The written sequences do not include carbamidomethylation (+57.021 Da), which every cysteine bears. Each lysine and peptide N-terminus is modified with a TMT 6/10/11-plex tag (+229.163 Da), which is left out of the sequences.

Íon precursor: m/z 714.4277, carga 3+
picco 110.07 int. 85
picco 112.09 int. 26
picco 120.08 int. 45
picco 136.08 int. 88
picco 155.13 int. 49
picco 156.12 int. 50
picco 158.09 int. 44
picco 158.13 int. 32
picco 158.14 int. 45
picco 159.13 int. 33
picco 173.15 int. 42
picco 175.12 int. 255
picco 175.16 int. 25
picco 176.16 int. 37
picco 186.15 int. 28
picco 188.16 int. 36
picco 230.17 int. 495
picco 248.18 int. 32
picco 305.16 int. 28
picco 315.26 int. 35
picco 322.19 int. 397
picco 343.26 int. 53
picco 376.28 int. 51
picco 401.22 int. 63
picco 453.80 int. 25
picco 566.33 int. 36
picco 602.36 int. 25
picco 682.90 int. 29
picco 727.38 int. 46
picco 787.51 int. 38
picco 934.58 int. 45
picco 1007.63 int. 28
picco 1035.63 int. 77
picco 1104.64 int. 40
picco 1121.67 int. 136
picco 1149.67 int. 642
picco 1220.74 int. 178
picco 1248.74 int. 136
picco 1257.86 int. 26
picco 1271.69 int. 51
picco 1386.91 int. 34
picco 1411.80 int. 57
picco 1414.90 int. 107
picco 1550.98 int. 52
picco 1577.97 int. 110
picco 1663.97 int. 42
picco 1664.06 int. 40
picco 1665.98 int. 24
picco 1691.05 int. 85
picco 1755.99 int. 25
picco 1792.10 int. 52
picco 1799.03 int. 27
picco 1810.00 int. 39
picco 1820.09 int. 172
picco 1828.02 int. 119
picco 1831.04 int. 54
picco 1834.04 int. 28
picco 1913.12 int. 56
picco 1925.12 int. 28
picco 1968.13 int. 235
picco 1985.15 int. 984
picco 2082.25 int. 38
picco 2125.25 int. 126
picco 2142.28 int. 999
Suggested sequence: LKNNKEYLEFR
Posterior probability: 99%
Next best: nothing close
Chemical formula: C90[13C]12H164N21[15N]3O25
Calculated monoisotopic mass: 2140.2613 Da
Mass error: -0.0 ppm
Intensity explained: 29%
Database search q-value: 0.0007
Source protein: Protein NipSnap homolog 1 (NIPSNAP1, Q9BPW8)
Position in protein: 142-152
Taxon: Homo sapiens
Precursor neutral mass: 2140.261 Da
Residues whose order the peaks leave open: K2-E6
Explained peaks: {"immonium R-17": 112.09, "immonium F": 120.08, "immonium Y": 136.08, "y1-17": 158.09, "y1": 175.12, "whole tag": 230.17, "y2-17": 305.16, "a1": 315.26, "y2": 322.19, "b1": 343.26, "y5": 727.38, "a6": 1386.91, "b6": 1414.90, "b7": 1577.97, "b8": 1691.05, "a9": 1792.10, "y10": 1799.03, "b9": 1820.09}

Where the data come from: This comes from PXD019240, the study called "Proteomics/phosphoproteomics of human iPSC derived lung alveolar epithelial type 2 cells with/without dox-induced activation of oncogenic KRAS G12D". Material from Homo sapiens was analysed. Sample conditions: strain: iPSC line with NKX2-1 GFP and SFTPC tdTomato reporters; material: iPSC-derived alveolar epithelial type 2 cells; genotype: doxycycline-inducible KRAS G12D in AAVS1; extract: whole proteome; tmt mix: doxycycline vs vehicle. Digestion of the proteins employed trypsin. The mass spectrometer used for acquisition was Q Exactive HF-X. The software merged each recognised isotope cluster into one peak at charge 1.